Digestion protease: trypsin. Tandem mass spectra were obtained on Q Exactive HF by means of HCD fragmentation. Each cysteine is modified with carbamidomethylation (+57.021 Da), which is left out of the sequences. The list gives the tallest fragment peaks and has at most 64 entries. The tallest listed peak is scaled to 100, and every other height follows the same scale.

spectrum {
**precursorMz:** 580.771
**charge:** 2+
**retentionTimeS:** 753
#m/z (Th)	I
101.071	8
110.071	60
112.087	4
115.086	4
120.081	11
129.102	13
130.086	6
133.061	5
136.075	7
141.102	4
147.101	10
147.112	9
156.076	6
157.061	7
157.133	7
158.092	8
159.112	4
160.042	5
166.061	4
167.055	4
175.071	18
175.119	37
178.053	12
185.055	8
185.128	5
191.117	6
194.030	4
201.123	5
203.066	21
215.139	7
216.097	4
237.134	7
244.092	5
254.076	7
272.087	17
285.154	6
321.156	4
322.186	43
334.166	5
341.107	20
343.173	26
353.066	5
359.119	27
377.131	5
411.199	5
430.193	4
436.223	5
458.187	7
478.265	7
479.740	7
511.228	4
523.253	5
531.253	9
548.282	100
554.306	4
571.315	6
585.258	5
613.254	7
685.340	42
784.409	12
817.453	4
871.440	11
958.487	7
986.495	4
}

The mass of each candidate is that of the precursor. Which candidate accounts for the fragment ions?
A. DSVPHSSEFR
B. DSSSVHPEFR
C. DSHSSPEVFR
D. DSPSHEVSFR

B. Match counts for b and y ions: 6 for A, 13 for B, 6 for C and 6 for D.

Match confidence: very strong
Assignments: 548.282 -> y4, 110.071 -> H immonium, 322.186 -> y2, 685.340 -> y5, 175.119 -> y1, 359.119 -> b4-H2O, 343.173 -> y5(2+), 203.066 -> b2, 175.071 -> a2, 272.087 -> b3-H2O, 784.409 -> y6, 120.081 -> F immonium, 871.440 -> y7, 531.253 -> y4-NH3, 185.055 -> b2-H2O, 158.092 -> y1-NH3, 237.134 -> VH internal, 613.254 -> b6, 479.740 -> y8(2+), 458.187 -> b5-H2O, 436.223 -> y7(2+), 585.258 -> a6, 523.253 -> y9(2+), 334.166 -> y5-H2O(2+), 411.199 -> SSVH internal, 377.131 -> b4, 511.228 -> HPEF internal, 112.087 -> R-NH3 immonium